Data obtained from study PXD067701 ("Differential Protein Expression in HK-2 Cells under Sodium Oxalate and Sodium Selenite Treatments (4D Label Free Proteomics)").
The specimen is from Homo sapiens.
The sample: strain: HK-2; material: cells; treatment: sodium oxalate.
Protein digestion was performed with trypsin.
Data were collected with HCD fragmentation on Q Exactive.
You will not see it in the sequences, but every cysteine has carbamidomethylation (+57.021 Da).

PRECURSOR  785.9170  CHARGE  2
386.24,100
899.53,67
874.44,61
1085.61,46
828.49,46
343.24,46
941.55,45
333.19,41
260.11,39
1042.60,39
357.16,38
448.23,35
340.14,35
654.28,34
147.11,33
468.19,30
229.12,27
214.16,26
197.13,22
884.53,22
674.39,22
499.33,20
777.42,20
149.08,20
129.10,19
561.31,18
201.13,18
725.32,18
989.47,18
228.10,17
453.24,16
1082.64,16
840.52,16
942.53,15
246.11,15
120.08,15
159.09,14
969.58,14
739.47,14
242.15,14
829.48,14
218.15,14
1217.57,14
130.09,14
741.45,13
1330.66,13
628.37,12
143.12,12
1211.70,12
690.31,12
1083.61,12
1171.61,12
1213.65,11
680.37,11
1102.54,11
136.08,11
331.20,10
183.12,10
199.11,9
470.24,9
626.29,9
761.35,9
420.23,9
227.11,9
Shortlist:
1. EPMQWASLELPAAK | 90%
Modifications: none | Formula: C71H111N17O21S | Mass error: +21.2 ppm | Explained intensity: 42% | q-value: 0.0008 | Species: Homo sapiens | Order taken from the database: E1-P2, P11-A12
Assigned peaks:
386.24,100 y4
899.53,67 y9
874.44,61 none
1085.61,46 y10
828.49,46 y8
343.24,46 none
941.55,45 none
333.19,41 none
260.11,39 none
1042.60,39 none
357.16,38 internal PMQ
448.23,35 none
340.14,35 b3-H2O
654.28,34 b5-H2O
147.11,33 y1
468.19,30 b4-H2O
229.12,27 none
214.16,26 none
197.13,22 none
884.53,22 none
674.39,22 none
499.33,20 y5
777.42,20 none
149.08,20 none
129.10,19 y1-H2O
561.31,18 none
201.13,18 y2-NH3
725.32,18 b6-H2O
989.47,18 none
228.10,17 none
453.24,16 none
1082.64,16 none
840.52,16 none
942.53,15 none
246.11,15 none
120.08,15 none
159.09,14 imm W
969.58,14 none
739.47,14 none
242.15,14 none
829.48,14 none
218.15,14 y2
1217.57,14 none
130.09,14 y1-NH3
741.45,13 y7
1330.66,13 none
628.37,12 y6
143.12,12 none
1211.70,12 none
690.31,12 none
1083.61,12 none
1171.61,12 none
1213.65,11 y11
680.37,11 none
1102.54,11 none
136.08,11 none
331.20,10 none
183.12,10 none
199.11,9 a2
470.24,9 none
626.29,9 none
761.35,9 none
420.23,9 none
227.11,9 b2